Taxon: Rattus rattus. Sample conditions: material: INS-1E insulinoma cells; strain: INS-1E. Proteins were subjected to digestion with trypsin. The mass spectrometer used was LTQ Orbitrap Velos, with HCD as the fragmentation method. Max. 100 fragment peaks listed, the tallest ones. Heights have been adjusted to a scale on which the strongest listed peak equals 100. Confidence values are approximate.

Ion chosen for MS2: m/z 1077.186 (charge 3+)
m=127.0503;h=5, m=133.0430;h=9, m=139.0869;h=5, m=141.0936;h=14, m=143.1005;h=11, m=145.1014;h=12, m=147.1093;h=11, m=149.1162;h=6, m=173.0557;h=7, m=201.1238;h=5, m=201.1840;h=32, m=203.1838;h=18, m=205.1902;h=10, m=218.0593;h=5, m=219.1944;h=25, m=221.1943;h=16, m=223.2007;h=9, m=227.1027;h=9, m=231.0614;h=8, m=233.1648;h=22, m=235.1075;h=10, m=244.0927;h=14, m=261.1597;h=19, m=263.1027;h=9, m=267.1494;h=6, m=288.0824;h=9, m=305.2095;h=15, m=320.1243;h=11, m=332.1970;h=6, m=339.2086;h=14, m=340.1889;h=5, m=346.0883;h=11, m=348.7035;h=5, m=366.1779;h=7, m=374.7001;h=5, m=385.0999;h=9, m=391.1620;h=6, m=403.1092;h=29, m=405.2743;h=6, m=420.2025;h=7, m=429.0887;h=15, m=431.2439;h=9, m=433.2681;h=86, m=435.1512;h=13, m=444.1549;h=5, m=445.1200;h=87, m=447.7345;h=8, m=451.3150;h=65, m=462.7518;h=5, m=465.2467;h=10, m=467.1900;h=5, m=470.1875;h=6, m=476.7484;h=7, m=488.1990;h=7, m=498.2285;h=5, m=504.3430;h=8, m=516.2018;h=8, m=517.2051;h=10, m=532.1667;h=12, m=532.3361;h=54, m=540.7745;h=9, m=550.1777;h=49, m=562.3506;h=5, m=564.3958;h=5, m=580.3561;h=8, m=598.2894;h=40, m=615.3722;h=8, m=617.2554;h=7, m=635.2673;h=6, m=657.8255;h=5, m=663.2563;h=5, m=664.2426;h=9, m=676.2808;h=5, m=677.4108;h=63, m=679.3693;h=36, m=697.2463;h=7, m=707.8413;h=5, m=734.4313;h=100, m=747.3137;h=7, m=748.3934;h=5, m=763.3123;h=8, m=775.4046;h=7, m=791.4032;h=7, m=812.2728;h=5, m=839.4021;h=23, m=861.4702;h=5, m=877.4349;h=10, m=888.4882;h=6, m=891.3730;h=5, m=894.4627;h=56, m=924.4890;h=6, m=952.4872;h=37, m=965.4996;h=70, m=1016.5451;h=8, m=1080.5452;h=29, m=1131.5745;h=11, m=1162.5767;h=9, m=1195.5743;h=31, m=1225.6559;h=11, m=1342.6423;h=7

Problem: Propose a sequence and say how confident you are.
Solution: [+304.2054]-QVM[+15.9949]C[+57.0215]LQDFFGDDDIFIAC[+57.0215]GPEK[+304.2054] [0.99]

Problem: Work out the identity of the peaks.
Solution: 451.3150 y1, 580.3561 y2, 677.4108 y3, 339.2086 y3^2, 734.4313 y4, 894.4627 y5, 447.7345 y5^2, 965.4996 y6, 1225.6559 y8, 433.2681 b1, 532.3361 b2, 679.3693 b3, 839.4021 b4, 952.4872 b5, 1080.5452 b6, 1195.5743 b7, 1342.6423 b8, 562.3506 y2-18, 877.4349 y5-17, 615.3722 b3-64, 775.4046 b4-64, 888.4882 b5-64, 1016.5451 b6-64, 1131.5745 b7-64, 405.2743 a1, 504.3430 a2, 924.4890 a5, 173.0557 int. GD, 218.0593 int. C[+57.0215]G, 227.1027 int. PE, 231.0614 int. DD, 233.1648 int. IF-28, 235.1075 int. DF-28, 244.0927 int. QD, 261.1597 int. IF, 263.1027 int. DF, 288.0824 int. GDD, 320.1243 int. FGD, 332.1970 int. FIA, 346.0883 int. DDD, 391.1620 int. QDF, 403.1092 int. GDDD, 435.1512 int. FGDD, 444.1549 int. C[+57.0215]GPE, 467.1900 int. DFFG, 517.2051 int. C[+57.0215]LQD, 133.0430 immonium C(cam), 305.2095 intact tag

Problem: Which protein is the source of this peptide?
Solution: Serine/threonine-protein kinase DCLK1 (Dclk1, A0A8I5ZWQ8, Rattus norvegicus), residues 241 to 262.

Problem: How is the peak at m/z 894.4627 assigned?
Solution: m/z 894.4627, ion y5, the last 5 residues (CGPEK), charge 1+.